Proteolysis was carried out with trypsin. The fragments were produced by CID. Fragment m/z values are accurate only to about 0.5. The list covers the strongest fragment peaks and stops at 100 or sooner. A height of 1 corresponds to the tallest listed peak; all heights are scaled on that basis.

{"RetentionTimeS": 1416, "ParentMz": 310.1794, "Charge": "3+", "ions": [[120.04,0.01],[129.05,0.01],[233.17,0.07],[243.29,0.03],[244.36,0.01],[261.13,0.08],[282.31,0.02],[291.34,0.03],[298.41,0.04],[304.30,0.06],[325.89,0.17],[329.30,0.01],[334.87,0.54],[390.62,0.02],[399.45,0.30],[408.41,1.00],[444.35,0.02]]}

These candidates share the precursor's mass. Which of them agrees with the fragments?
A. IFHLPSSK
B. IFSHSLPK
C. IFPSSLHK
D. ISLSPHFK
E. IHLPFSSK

Candidate B: IFSHSLPK. b and y ions with a match: 4 for A, 7 for B, 3 for C, 1 for D and 2 for E.

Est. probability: 99%
Peak identities: {"408.41": "y7 2+", "334.87": "y6 2+", "399.45": "y7-H2O 2+", "325.89": "y6-H2O 2+", "261.13": "b2", "233.17": "a2", "304.30": "precursor-H2O 3+", "291.34": "y5 2+", "444.35": "y4"}